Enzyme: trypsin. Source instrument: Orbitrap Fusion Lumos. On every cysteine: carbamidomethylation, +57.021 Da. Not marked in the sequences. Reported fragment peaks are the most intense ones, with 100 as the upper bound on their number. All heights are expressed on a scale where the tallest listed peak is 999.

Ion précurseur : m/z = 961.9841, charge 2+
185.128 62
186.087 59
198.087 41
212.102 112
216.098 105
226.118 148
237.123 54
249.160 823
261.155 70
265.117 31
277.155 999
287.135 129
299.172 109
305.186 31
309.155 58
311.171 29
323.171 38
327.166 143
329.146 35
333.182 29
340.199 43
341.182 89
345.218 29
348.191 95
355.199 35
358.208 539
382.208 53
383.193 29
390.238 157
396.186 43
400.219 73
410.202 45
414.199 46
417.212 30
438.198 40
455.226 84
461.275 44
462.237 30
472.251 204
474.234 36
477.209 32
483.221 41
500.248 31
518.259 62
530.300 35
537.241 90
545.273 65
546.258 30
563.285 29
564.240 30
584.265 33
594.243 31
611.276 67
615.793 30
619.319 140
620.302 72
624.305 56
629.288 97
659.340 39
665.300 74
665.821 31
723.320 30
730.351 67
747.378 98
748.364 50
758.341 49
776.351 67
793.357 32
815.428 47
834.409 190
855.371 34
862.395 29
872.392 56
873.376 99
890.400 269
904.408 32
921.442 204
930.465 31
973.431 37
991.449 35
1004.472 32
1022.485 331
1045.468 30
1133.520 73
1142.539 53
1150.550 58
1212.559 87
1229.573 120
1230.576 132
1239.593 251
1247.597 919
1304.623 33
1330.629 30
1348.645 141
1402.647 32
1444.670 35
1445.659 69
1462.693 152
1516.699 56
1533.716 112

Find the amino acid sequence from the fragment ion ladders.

Precursor (2+) at m/z 961.9841: neutral mass 1921.954 Da.

y fragments, read from the C-terminus, starting with one water and one proton (19.018):
y2 261.155: +242.137 = a gap that fits E + L/I, or K + N (order open)
y3 358.208: +97.053 = P
y4 472.251: +114.043 = N
y5 619.319: +147.068 = F
y6 747.378: +128.059 = Q
y7 834.409: +87.031 = S
y8 921.442: +87.033 = S
y9 1022.485: +101.043 = T
y10 1150.550: +128.065 = Q
y11 1247.597: +97.047 = P
y12 1348.645: +101.048 = T
y13 1462.693: +114.048 = N
y14 1533.716: +71.023 = A
Last y -> MH+ (whole peptide): 389.24 = an unread stretch

b series read N-terminus first; origin at a proton (1.007):
b2 277.155: +276.148 = a gap that fits L/I + Y (order open)
b3 390.238: +113.083 = L/I
b4 461.275: +71.037 = A

That gives [276.148 Da]LANTPQTSSQFNP[242.137 Da]; these steps do not settle the rest. Each L may be isoleucine.

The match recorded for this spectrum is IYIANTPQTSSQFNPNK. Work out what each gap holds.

276.148: IY, 276.147 by calculation
242.137: NK, 242.138 by calculation
Peptide mass: 1921.953 Da (calculated).

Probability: 0.99
Labelled peaks: b2+ (277.155) | y11+ (1247.597) | a2+ (249.160) | y3+ (358.208) | y9+ (1022.485) | y4+ (472.251) | y8+ (921.442) | y7+ (834.409) | b3+ (390.238) | y13+ (1462.693) | internal-PQ (226.118) | internal-TPQ (327.166) | y12+ (1348.645) | y5+ (619.319) | y11-NH3+ (1230.576) | internal-ANT (287.135) | internal-NP (212.102) | y14+ (1533.716) | internal-IAN (299.172) | internal-NT (216.098) | y6+ (747.378) | internal-PQTSSQ (629.288) | internal-YIA (348.191) | y3-NH3+ (341.182) | y4-NH3+ (455.226) | y10-NH3+ (1133.520) | internal-IANT (400.219) | y2+ (261.155) | y13-NH3+ (1445.659) | y6-NH3+ (730.351) | internal-IA (185.128) | internal-AN (186.087) | y10+ (1150.550) | internal-TPQ-H2O (309.155) | y14-NH3+ (1516.699) | y11++ (624.305) | internal-PQTS (414.199) | b4+ (461.275) | y3-H2O+ (340.199) | internal-NT-H2O (198.087) | b6-NH3+ (659.340) | y13-H2O+ (1444.670) | internal-SQFN (477.209) | y9-H2O+ (1004.472) | y8-NH3+ (904.408) | y12-H2O++ (665.821) | y11-NH3++ (615.793) | y12-H2O+ (1330.629) | internal-YIAN (462.237)